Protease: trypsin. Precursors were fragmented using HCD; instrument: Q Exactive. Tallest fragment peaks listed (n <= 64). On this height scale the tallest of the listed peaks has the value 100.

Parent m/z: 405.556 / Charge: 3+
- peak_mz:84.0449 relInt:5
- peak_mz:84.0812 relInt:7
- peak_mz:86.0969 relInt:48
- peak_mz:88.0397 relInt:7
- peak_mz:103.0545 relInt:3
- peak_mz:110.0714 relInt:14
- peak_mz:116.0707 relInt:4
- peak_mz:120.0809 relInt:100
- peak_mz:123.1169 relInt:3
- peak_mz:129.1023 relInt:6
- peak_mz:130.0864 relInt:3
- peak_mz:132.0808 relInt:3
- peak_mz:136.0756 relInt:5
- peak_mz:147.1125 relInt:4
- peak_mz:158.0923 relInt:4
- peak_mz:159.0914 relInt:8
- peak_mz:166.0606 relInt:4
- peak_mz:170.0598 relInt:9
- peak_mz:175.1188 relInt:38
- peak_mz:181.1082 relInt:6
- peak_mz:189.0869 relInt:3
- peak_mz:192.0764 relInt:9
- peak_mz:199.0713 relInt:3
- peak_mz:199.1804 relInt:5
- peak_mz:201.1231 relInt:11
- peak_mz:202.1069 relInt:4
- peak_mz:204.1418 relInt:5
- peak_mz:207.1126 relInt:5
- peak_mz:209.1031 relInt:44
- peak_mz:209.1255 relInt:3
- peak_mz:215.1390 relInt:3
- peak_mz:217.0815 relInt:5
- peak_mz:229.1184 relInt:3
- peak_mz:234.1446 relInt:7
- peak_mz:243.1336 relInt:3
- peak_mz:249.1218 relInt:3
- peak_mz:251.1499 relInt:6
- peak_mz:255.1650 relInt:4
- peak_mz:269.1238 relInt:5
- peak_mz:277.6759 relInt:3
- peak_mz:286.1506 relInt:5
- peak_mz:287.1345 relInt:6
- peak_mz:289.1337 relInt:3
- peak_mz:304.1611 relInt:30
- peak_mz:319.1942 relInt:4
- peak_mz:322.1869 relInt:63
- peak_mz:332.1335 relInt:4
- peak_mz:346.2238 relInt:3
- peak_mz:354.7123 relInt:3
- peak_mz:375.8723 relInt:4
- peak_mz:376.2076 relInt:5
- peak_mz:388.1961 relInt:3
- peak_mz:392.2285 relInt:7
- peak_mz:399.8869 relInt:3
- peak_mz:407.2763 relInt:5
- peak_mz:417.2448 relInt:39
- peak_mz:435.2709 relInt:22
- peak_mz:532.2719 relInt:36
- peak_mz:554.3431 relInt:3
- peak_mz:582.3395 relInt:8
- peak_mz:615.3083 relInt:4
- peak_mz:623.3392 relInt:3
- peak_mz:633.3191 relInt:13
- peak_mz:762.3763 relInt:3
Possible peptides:
* AHLLFTDLER	0.99
Modified residues: none; Chemical formula: C55H87N15O16; Explained intensity: 79%; Cleavages seen: 8 of 9; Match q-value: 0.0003; Stretches of unproven order: A1-H2
Labelled peaks:
* 175.1188 = y1 +R
* 304.1611 = y2 +E
* 417.2448 = y3 +L
* 209.1255 = y3^2
* 532.2719 = y4 +D
* 633.3191 = y5 +T
* 209.1031 = b2 +AH
* 322.1869 = b3 +L
* 435.2709 = b4 +L
* 582.3395 = b5 +F
* 158.0923 = y1-NH3
* 286.1506 = y2-H2O
* 287.1345 = y2-NH3
* 615.3083 = y5-H2O
* 762.3763 = y6-H2O
* 181.1082 = a2
* 407.2763 = a4
* 554.3431 = a5
* 189.0869 = internal TD-CO
* 199.0713 = internal TD-H2O
* 201.1231 = internal DL-CO
* 215.1390 = internal LE-CO
* 217.0815 = internal TD
* 229.1184 = internal DL
* 243.1336 = internal LE
* 249.1218 = internal FT
* 251.1499 = internal HL
* 84.0449 = imm. E-H2O
* 86.0969 = imm. L/I
* 88.0397 = imm. D
* 110.0714 = imm. H
* 120.0809 = imm. F